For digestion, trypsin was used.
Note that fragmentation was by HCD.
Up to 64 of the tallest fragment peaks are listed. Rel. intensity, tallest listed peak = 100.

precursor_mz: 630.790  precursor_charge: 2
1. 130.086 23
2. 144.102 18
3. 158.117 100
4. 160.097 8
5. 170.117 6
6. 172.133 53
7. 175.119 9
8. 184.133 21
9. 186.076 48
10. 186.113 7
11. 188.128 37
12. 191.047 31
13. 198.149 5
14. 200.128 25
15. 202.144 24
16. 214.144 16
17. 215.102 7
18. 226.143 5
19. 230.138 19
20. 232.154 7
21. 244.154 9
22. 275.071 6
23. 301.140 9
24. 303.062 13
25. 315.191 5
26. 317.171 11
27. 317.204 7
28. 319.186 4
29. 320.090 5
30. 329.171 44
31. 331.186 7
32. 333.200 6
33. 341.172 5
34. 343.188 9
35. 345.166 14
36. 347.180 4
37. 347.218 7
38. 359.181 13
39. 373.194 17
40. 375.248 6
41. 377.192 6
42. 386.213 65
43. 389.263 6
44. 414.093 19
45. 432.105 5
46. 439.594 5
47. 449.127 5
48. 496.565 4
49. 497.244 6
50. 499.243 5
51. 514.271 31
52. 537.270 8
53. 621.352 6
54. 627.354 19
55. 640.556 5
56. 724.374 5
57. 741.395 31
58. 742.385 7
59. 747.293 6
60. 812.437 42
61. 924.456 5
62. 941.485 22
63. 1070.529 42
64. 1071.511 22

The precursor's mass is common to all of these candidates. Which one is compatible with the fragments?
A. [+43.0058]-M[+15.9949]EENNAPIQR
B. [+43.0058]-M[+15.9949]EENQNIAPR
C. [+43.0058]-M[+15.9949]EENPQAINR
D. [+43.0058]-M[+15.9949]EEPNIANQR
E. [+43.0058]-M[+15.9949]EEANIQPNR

Option E: [+43.0058]-M[+15.9949]EEANIQPNR. Looking at matched b and y ions, we get 7 for A, 7 for B, 7 for C, 7 for D and 12 for E.

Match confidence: 0.90
Ion assignments: {"y1": 175.119, "b1": 191.047, "b2": 320.090, "y3": 386.213, "b3": 449.127, "y4-NH3": 497.244, "y4": 514.271, "y5": 627.354, "y6-NH3": 724.374, "y6": 741.395, "b6": 747.293, "y7": 812.437, "y8-NH3": 924.456, "y8": 941.485, "y9": 1070.529}